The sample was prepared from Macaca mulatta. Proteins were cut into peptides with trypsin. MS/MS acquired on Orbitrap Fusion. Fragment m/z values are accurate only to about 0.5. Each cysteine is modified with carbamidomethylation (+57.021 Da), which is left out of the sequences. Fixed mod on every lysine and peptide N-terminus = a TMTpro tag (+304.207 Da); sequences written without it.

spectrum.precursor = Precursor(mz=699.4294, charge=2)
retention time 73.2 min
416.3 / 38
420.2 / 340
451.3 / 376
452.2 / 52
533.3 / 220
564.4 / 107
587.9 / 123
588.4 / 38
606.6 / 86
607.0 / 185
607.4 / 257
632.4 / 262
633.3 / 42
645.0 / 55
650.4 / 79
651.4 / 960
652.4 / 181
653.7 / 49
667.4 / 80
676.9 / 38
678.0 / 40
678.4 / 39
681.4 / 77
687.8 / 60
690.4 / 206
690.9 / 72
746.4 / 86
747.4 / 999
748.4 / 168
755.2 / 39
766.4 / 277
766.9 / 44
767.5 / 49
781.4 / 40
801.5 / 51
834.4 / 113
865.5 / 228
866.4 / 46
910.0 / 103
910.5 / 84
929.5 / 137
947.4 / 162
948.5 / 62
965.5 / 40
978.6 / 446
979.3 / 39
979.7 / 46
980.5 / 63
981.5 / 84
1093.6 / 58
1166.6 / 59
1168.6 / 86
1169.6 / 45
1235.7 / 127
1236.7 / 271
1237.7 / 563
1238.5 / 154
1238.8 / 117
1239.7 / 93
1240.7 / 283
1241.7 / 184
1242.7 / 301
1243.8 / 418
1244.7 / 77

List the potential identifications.
DIVDSIK
Estimated probability: 98%

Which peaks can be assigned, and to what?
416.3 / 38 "none"
420.2 / 340 "b(1)"
451.3 / 376 "y(1)"
452.2 / 52 "y(1) iso1"
533.3 / 220 "b(2)"
564.4 / 107 "y(2)"
587.9 / 123 "none"
588.4 / 38 "none"
606.6 / 86 "none"
607.0 / 185 "none"
607.4 / 257 "none"
632.4 / 262 "b(3)"
633.3 / 42 "none"
645.0 / 55 "none"
650.4 / 79 "none"
651.4 / 960 "y(3)"
652.4 / 181 "y(3) iso1"
653.7 / 49 "none"
667.4 / 80 "none"
676.9 / 38 "none"
678.0 / 40 "none"
678.4 / 39 "none"
681.4 / 77 "none"
687.8 / 60 "none"
690.4 / 206 "parent-H2O++"
690.9 / 72 "none"
746.4 / 86 "none"
747.4 / 999 "b(4)"
748.4 / 168 "b(4) iso1"
755.2 / 39 "none"
766.4 / 277 "y(4)"
766.9 / 44 "none"
767.5 / 49 "none"
781.4 / 40 "none"
801.5 / 51 "none"
834.4 / 113 "b(5)"
865.5 / 228 "y(5)"
866.4 / 46 "y(5) iso1"
910.0 / 103 "none"
910.5 / 84 "none"
929.5 / 137 "b(6)-H2O"
947.4 / 162 "b(6)"
948.5 / 62 "b(6) iso1"
965.5 / 40 "none"
978.6 / 446 "y(6)"
979.3 / 39 "none"
979.7 / 46 "none"
980.5 / 63 "none"
981.5 / 84 "none"
1093.6 / 58 "none"
1166.6 / 59 "none"
1168.6 / 86 "none"
1169.6 / 45 "none"
1235.7 / 127 "none"
1236.7 / 271 "none"
1237.7 / 563 "none"
1238.5 / 154 "none"
1238.8 / 117 "none"
1239.7 / 93 "none"
1240.7 / 283 "none"
1241.7 / 184 "none"
1242.7 / 301 "none"
1243.8 / 418 "none"
1244.7 / 77 "none"

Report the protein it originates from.
Annexin (ANXA3, F6Z8Y2), residues 223 to 229 (not unique: other genes encoding it, 10).